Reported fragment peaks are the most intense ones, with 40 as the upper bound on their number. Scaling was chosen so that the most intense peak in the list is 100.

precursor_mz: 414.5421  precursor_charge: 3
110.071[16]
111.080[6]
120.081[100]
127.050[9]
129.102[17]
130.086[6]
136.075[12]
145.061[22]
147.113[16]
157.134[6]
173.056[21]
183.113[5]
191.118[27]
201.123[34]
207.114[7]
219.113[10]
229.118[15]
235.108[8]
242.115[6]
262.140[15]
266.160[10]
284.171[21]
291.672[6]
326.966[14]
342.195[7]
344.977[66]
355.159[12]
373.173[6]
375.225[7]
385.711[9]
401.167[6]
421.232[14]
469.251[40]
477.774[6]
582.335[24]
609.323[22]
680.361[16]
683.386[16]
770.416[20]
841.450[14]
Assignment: DGN[Deamidated]LASTLGQHK [0.98]
Mods: deamidation on N3
Precursor error: -0.2 ppm
Share of listed intensity explained: 43%
Cleavages seen: 9 of 11
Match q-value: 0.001
Precursor neutral mass: 1240.604 Da
Peak annotations: Imm-H at 110.071 | y_1-H2O at 129.102 | y_1-NH3 at 130.086 | a_2 at 145.061 | y_1 at 147.113 | b_2 at 173.056 | y_2-H2O at 266.160 | y_2 at 284.171 | y_5(2+) at 291.672 | y_6(2+) at 342.195 | a_4 at 373.173 | y_7(2+) at 385.711 | b_4 at 401.167 | y_8(2+) at 421.232 | y_4 at 469.251 | y_9(2+) at 477.774 | y_5 at 582.335 | y_6 at 683.386 | y_7 at 770.416 | y_8 at 841.450

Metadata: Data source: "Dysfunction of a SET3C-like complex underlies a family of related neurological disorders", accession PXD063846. Sample source (organism): Mus musculus. The study asks how neurodevelopmental disorder genes TBLR1, ANKRD11 and SETD5 assemble with the NCoR corepressor into a SET3C-like complex, and whether pathogenic missense mutations disrupt it. Tagged wild-type or mutant baits (TBLR1-mCherry in TBLR1-null Flp-In T-REx 293 cells, EGFP-ANKRD11, EGFP-SETD5) were immunoprecipitated in triplicate transfections and co-purifying proteins were identified by mass spectrometry. Proteolysis was carried out with trypsin. Fragmented by HCD.